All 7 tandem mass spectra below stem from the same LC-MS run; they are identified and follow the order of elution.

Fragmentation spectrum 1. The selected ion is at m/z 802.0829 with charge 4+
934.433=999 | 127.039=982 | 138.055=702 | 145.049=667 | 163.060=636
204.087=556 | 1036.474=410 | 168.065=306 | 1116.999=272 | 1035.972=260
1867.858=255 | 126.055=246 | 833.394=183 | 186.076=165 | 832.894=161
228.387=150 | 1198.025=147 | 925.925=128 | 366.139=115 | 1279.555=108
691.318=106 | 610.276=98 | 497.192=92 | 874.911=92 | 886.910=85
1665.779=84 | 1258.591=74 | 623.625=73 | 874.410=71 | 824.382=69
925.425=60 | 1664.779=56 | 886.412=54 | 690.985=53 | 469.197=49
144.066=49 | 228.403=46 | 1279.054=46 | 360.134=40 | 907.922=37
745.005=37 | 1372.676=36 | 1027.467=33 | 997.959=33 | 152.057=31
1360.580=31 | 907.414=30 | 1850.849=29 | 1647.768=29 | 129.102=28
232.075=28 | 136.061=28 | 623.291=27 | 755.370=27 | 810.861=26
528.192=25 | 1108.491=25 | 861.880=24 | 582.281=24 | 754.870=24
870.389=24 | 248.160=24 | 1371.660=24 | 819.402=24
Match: C[Carbamidomethyl]AQHISFSSRN[Glycan:HexNAc2Hex7]ETK
How sure: 0.90
Calculated monoisotopic mass: 3204.3022 Da
Error: +0.1 ppm
Observed mass: 3204.302 Da
Assignments:
y2 +TK: 248.160
b2 +C[Carbamidomethyl]A: 232.075
b3 +Q: 360.134
b4 +H: 497.192
b5 +I: 610.276
y1-H2O: 129.102
a4: 469.197
a5: 582.281
oxonium HexNAc fragment: 138.055
oxonium HexNAc fragment: 144.066
oxonium HexNAc-2H2O: 168.065
oxonium HexNAc-H2O: 186.076
oxonium HexNAc: 204.087
oxonium HexHexNAc: 366.139
oxonium Hex2HexNAc: 528.192
Y1+++: 623.291
Y2+++: 690.985
Y3+++: 745.005
Y0++: 832.894
Y1++: 934.433
Y2++: 1035.972
Y3++: 1116.999
Y4++: 1198.025
Y5++: 1279.054
Y0: 1664.779
Y1: 1867.858
Y2+++ 13C: 691.318
Y0++ 13C: 833.394
Y2++ 13C: 1036.474
Y5++ 13C: 1279.555
Y0 13C: 1665.779

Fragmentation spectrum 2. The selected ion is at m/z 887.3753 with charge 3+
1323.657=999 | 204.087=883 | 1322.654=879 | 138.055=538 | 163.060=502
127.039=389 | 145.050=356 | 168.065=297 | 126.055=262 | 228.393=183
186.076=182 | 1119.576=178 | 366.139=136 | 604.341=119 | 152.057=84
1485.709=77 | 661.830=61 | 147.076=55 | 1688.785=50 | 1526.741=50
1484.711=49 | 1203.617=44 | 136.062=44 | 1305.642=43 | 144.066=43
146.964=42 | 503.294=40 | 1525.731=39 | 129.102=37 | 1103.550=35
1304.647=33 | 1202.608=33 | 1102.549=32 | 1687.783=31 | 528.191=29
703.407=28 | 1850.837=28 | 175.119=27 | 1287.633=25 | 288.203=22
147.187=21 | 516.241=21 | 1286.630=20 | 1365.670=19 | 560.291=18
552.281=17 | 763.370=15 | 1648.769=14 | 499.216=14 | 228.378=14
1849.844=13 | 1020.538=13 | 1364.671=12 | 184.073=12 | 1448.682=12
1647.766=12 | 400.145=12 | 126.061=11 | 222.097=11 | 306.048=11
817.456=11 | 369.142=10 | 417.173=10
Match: SSQN[Glycan:HexNAc2Hex7]VTSQLR
How sure: 0.90
Calculated monoisotopic mass: 2659.0965 Da
Error: +2.8 ppm
Observed mass: 2659.104 Da
Assignments:
y1 +R: 175.119
y2 +L: 288.203
y4 +SQ: 503.294
y5 +T: 604.341
y6 +V: 703.407
y7 +N: 817.456
b4: 417.173
b5 +V: 516.241
b4-NH3: 400.145
b5-NH3: 499.216
a2: 147.076
oxonium HexNAc fragment: 138.055
oxonium HexNAc fragment: 144.066
oxonium HexNAc-2H2O: 168.065
oxonium HexNAc-H2O: 186.076
oxonium HexNAc: 204.087
oxonium HexHexNAc: 366.139
oxonium Hex2HexNAc: 528.191
Y0++: 560.291
Y1++: 661.830
Y2++: 763.370
Y0: 1119.576
Y1: 1322.654
Y2: 1525.731
Y3: 1687.783
Y4: 1849.844
Y1 13C: 1323.657
Y2 13C: 1526.741
Y3 13C: 1688.785
Y4 13C: 1850.837

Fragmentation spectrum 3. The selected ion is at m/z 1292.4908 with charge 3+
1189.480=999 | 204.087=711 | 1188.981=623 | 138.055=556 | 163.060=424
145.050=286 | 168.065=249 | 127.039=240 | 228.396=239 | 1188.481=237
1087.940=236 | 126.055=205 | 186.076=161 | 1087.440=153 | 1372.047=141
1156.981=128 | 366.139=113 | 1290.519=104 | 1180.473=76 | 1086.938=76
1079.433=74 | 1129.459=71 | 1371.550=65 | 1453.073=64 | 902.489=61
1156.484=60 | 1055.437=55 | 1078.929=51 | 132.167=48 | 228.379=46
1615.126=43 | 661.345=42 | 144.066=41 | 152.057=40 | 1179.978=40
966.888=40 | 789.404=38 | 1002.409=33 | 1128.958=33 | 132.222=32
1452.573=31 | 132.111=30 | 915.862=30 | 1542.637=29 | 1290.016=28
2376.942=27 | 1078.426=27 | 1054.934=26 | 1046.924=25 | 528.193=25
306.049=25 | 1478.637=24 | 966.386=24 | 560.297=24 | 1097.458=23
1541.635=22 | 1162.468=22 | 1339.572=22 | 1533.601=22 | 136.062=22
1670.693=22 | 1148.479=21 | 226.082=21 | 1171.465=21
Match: GN[Glycan:HexNAc2Hex8]ATC[Carbamidomethyl]GAGM[Oxidation]C[Carbamidomethyl]C[Carbamidomethyl]DLQTC[Carbamidomethyl]RPK
How sure: 0.90
Calculated monoisotopic mass: 3874.4452 Da
Error: +1.4 ppm
Observed mass: 3874.451 Da
Assignments:
y4: 560.297
y5 +T: 661.345
y6 +Q: 789.404
y7 +L: 902.489
y12: 1541.635
b3-NH3: 226.082
oxonium HexNAc fragment: 138.055
oxonium HexNAc fragment: 144.066
oxonium HexNAc-2H2O: 168.065
oxonium HexNAc-H2O: 186.076
oxonium HexNAc: 204.087
oxonium HexHexNAc: 366.139
oxonium Hex2HexNAc: 528.193
Y0++: 1086.938
Y1++: 1188.481
Y2++: 1290.016
Y0++ 13C: 1087.440
Y0++ 13C2: 1087.940
Y1++ 13C: 1188.981
Y1++ 13C2: 1189.480
y12 13C: 1542.637

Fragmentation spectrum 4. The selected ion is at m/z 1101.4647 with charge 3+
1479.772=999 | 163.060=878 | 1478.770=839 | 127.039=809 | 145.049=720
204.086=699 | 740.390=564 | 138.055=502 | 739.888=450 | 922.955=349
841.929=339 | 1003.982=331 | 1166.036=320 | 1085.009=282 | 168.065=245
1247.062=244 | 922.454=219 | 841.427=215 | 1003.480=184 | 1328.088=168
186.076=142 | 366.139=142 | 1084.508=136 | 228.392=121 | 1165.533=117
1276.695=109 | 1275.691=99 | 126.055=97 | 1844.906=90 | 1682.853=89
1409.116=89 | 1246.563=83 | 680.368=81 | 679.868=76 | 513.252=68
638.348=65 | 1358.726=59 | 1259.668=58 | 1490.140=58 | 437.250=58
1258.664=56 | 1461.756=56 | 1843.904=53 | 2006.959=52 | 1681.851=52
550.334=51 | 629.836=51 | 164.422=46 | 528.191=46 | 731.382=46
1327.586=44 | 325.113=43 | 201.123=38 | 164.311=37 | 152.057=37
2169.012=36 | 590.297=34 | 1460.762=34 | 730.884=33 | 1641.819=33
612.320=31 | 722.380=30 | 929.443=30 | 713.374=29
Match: SLVHLN[Glycan:HexNAc2Hex10]VSHNR
How sure: 0.90
Calculated monoisotopic mass: 3301.3714 Da
Error: +0.3 ppm
Observed mass: 3301.372 Da
Assignments:
y4: 513.252
y5 +V: 612.320
b2 +SL: 201.123
b4 +VH: 437.250
b5 +L: 550.334
oxonium HexNAc fragment: 138.055
oxonium HexNAc-2H2O: 168.065
oxonium HexNAc-H2O: 186.076
oxonium HexNAc: 204.086
oxonium HexHexNAc: 366.139
oxonium Hex2HexNAc: 528.191
Y0++: 638.348
Y1++: 739.888
Y2++: 841.427
Y3++: 922.454
Y4++: 1003.480
Y5++: 1084.508
Y0: 1275.691
Y1: 1478.770
Y2: 1681.851
Y3: 1843.904
Y1++ 13C: 740.390
Y2++ 13C: 841.929
Y3++ 13C: 922.955
Y4++ 13C: 1003.982
Y5++ 13C: 1085.009
Y0 13C: 1276.695
Y1 13C: 1479.772
Y2 13C: 1682.853
Y3 13C: 1844.906

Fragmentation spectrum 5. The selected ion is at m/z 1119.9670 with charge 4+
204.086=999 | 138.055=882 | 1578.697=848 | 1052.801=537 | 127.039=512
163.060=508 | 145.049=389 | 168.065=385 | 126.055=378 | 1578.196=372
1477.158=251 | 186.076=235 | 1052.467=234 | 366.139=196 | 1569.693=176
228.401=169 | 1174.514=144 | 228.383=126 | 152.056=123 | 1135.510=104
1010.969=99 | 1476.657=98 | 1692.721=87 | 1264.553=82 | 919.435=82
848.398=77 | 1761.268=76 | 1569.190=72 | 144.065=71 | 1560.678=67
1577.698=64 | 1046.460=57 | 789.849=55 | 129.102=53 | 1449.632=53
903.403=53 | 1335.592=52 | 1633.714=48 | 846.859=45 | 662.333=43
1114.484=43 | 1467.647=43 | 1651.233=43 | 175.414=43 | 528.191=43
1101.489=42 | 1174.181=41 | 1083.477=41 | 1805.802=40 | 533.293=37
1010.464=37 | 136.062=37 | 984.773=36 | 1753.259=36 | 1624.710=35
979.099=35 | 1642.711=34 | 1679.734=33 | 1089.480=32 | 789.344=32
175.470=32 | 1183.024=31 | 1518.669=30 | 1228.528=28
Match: ESEN[Glycan:HexNAc2Hex6Fuc1]KTEETVIDQNAESEAGEEKEEK
How sure: 0.90
Calculated monoisotopic mass: 4475.8339 Da
Error: +1.1 ppm
Observed mass: 4475.839 Da
Assignments:
y4: 533.293
y5 +E: 662.333
y7 +GE: 848.398
y8 +A: 919.435
y10 +SE: 1135.510
y11 +E: 1264.553
y12 +A: 1335.592
y13 +N: 1449.632
y14 +Q: 1577.698
y14++: 789.344
y15 +D: 1692.721
y15++: 846.859
y16 +I: 1805.802
y16++: 903.403
y21++: 1183.024
y1-H2O: 129.102
y21-NH3++: 1174.514
oxonium HexNAc fragment: 138.055
oxonium HexNAc fragment: 144.065
oxonium HexNAc-2H2O: 168.065
oxonium HexNAc-H2O: 186.076
oxonium HexNAc: 204.086
oxonium HexHexNAc: 366.139
oxonium Hex2HexNAc: 528.191
Y0+++: 984.773
Y1+++: 1052.467
Y3+++: 1174.181
Y0++: 1476.657
Y1++: 1578.196
Y1+Fuc++: 1651.233
Y2++: 1679.734
y14++ 13C: 789.849
Y1+++ 13C: 1052.801
Y0++ 13C: 1477.158
Y1++ 13C: 1578.697

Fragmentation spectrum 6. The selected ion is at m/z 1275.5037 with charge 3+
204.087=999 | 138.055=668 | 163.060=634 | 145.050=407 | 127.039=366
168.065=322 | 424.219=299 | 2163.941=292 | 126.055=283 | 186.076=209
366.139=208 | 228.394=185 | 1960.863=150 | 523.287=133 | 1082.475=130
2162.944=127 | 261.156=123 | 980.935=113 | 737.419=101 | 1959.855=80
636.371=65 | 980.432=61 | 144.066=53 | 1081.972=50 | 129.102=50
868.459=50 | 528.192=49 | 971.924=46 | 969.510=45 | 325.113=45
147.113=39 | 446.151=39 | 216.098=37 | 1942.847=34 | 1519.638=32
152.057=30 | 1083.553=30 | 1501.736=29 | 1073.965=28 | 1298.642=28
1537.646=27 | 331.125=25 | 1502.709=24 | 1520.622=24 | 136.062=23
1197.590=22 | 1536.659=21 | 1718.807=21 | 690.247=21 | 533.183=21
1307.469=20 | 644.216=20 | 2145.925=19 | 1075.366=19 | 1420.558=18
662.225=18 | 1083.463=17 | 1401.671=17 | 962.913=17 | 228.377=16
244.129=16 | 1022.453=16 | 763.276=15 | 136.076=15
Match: TNDDSETN[Glycan:HexNAc2Hex9]NTMTLVYNK
How sure: 0.90
Calculated monoisotopic mass: 3823.4869 Da
Error: +0.6 ppm
Observed mass: 3823.489 Da
Assignments:
y1 +K: 147.113
y2 +N: 261.156
y3 +Y: 424.219
y4 +V: 523.287
y5 +L: 636.371
y6 +T: 737.419
y7 +M: 868.459
y8 +T: 969.510
y9 +N: 1083.553
y10 +N: 1197.590
y11 +T: 1298.642
b2 +TN: 216.098
b3 +D: 331.125
b4 +D: 446.151
b5 +S: 533.183
b6 +E: 662.225
b7 +T: 763.276
b14: 1536.659
y1-H2O: 129.102
y2-NH3: 244.129
b6-H2O: 644.216
b12-NH3: 1307.469
b13-NH3: 1420.558
oxonium HexNAc fragment: 138.055
oxonium HexNAc fragment: 144.066
oxonium HexNAc-2H2O: 168.065
oxonium HexNAc-H2O: 186.076
oxonium HexNAc: 204.087
oxonium HexHexNAc: 366.139
oxonium Hex2HexNAc: 528.192
Y0++: 980.432
Y1++: 1081.972
Y0: 1959.855
Y1: 2162.944
Y immonium: 136.076
Y0++ 13C: 980.935
Y0 13C: 1960.863
Y1 13C: 2163.941

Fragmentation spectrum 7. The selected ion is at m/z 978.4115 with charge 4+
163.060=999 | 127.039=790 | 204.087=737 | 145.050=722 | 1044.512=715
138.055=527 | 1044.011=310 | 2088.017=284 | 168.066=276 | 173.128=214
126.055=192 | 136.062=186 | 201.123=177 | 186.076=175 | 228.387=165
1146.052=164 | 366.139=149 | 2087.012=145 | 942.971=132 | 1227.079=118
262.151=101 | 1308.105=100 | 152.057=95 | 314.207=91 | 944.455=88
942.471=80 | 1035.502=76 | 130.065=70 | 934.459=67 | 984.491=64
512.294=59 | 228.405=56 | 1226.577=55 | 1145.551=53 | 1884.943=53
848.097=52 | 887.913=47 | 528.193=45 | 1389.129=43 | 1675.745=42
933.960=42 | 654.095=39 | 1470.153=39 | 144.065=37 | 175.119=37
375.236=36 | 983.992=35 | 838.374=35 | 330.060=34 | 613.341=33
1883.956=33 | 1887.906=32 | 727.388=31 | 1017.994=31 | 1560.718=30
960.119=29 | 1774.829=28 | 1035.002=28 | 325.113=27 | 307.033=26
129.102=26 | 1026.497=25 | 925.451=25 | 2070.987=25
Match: TVIVDNNTWNNTHISR with an N-glycan of composition HexNAc2Hex10 (+2026.687 Da); the site is not settled
How sure: 0.90
Observed mass: 3909.617 Da
Assignments:
y1 +R: 175.119
y2 +S: 262.151
y3 +I: 375.236
y4 +H: 512.294
y5 +T: 613.341
y6 +N: 727.388
b2 +TV: 201.123
b3 +I: 314.207
b9-NH3: 1026.497
a2: 173.128
oxonium HexNAc fragment: 138.055
oxonium HexNAc fragment: 144.065
oxonium HexNAc-2H2O: 168.066
oxonium HexNAc-H2O: 186.076
oxonium HexNAc: 204.087
oxonium HexHexNAc: 366.139
oxonium Hex2HexNAc: 528.193
Y0++: 942.471
Y1++: 1044.011
Y2++: 1145.551
Y3++: 1226.577
Y1: 2087.012
Y0++ 13C: 942.971
Y1++ 13C: 1044.512
Y3++ 13C: 1227.079
Y1 13C: 2088.017

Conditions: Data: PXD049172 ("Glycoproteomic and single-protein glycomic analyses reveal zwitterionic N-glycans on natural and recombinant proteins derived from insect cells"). Organisms in this study: Spodoptera frugiperda and Trichoplusia ni. The sample: strain: Sf9; material: whole cell lysate; medium: IPL-41 medium without additives; time: 4 days; extract: tryptic glycopeptides, IP-HILIC enriched; fraction: IP-HILIC fraction 39. The digesting enzyme was trypsin. MS/MS acquired on Orbitrap Exploris 480.